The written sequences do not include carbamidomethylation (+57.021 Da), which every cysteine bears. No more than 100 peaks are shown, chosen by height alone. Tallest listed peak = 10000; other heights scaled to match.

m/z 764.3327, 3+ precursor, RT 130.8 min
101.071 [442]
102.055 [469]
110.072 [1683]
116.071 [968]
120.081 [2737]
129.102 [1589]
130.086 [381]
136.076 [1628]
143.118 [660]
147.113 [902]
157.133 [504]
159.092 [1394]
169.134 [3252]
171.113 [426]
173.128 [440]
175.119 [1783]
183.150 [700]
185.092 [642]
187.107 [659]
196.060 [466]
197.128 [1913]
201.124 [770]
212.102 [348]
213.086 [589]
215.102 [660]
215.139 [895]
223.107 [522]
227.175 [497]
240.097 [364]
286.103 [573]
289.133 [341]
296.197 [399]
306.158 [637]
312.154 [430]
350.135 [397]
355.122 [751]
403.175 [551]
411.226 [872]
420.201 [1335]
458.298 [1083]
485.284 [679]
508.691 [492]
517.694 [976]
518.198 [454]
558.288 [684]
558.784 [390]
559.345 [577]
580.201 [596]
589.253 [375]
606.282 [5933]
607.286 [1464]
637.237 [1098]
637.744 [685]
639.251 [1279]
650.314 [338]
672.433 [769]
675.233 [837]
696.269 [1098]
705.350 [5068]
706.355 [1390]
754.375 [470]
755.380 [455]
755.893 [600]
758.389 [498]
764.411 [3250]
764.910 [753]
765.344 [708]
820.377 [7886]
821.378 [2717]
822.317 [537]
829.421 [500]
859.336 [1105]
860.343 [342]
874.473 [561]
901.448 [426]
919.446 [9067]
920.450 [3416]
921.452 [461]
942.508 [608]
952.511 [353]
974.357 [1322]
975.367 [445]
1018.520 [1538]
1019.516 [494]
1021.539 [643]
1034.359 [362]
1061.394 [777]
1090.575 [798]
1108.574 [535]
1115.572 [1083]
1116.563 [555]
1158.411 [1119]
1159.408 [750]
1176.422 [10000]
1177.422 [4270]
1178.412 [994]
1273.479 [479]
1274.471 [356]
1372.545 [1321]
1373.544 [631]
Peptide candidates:
  [+27.9949]-NPDFHGYDSDPVVDVWNMR [90%]
Mods: formylation on the N-terminus; Theoretical neutral mass: 2289.9749 Da; Mass error: +0.6 ppm; Backbone bonds with an ion: 16 of 18; Protein match: NADH dehydrogenase [ubiquinone] 1 beta subcomplex subunit 11, mitochondrial (Ndufb11, O09111); Protein positions: 68-86; Protein's organism: Mus musculus; Precursor neutral mass: 2289.976 Da
Fragment assignments: 1176.422 [b10+] | 919.446 [y7+] | 820.377 [y6+] | 606.282 [y4+] | 705.350 [y5+] | 1177.422 [b10+ iso1] | 920.450 [y7+ iso1] | 169.134 [internal PV-CO] | 120.081 [immonium F] | 821.378 [y6+ iso1] | 197.128 [internal PV] | 175.119 [y1+] | 110.072 [immonium H] | 136.076 [immonium Y] | 1018.520 [y8+] | 607.286 [y4+ iso1] | 159.092 [immonium W] | 706.355 [y5+ iso1] | 420.201 [y3+] | 974.357 [b8+] | 1372.545 [b12+] | 639.251 [b5+] | 1158.411 [b10-H2O+] | 859.336 [b7+] | 637.237 [b11++] | 696.269 [b6+] | 1115.572 [y9+] | 411.226 [internal DPVV] | 1061.394 [b9+] | 355.122 [b3+] | 1159.408 [b10-H2O+ iso1] | 637.744 [b11++ iso1] | 558.288 [y9++] | 215.102 [internal VD] | 187.107 [internal VD-CO] | 185.092 [internal PD-CO] | 306.158 [y2+] | 1373.544 [b12+ iso1] | 580.201 [b10-NH3++] | 213.086 [internal PD] | 403.175 [y3-NH3+] | 1019.516 [y8+ iso1] | 1273.479 [b11+] | 921.452 [y7+ iso2] | 975.367 [b8+ iso1] | 312.154 [internal DPV] | 296.197 [internal PVV] | 558.784 [y9++ iso1] | 589.253 [y4-NH3+] | 240.097 [b2+] | 1274.471 [b11+ iso1] | 212.102 [a2+] | 860.343 [b7+ iso1] | 289.133 [y2-NH3+] | 650.314 [y11-H2O++]

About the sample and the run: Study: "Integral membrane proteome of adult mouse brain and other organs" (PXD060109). Sample: Mus musculus. Experimental condition: genotype: wild type; material: heart; extract: integral membrane fraction (carbonate-extracted); time: adult. The enzyme used for digestion was trypsin.